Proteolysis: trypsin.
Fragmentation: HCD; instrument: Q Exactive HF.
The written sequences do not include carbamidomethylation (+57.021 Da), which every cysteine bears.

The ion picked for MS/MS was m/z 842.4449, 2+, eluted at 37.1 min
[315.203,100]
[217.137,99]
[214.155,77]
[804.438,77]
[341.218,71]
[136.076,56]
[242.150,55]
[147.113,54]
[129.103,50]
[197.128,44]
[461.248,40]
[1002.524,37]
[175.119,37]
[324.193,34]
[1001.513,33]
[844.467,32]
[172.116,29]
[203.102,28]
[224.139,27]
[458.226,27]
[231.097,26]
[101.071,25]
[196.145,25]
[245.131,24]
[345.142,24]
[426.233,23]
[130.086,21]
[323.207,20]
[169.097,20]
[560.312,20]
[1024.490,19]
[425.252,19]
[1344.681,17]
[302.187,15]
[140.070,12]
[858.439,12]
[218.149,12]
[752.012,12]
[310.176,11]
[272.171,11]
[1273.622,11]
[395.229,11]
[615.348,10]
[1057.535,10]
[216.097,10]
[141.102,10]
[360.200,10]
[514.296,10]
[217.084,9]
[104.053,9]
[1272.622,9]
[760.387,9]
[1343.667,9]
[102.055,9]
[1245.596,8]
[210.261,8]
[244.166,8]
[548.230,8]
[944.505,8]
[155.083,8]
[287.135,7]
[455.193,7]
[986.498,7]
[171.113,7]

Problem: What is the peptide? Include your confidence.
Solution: QLVASQAQGWTAQPAK
Confidence: 99%

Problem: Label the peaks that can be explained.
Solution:
147.113 y_1+
218.149 y_2+
315.203 y_3+
514.296 y_5+
615.348 y_6+
858.439 y_8+
986.498 y_9+
1057.535 y_10+
1272.622 y_12+
1343.667 y_13+
242.150 b_2+
341.218 b_3+
129.103 y_1-H2O+
130.086 y_1-NH3+
425.252 y_4-H2O+
426.233 y_4-NH3+
224.139 b_2-H2O+
323.207 b_3-H2O+
324.193 b_3-NH3+
395.229 b_4-NH3+
101.071 a_1+
214.155 a_2+
287.135 int ASQ
1273.622 y_12+ M+1

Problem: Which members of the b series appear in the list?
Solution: b2 and b3.

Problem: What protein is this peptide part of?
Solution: Uncharacterized protein (PHATRDRAFT_47811, B7G500), residues 346 to 361.

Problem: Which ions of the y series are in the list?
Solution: y1, y2, y3, y5, y6, y8, y9, y10, y12 and y13.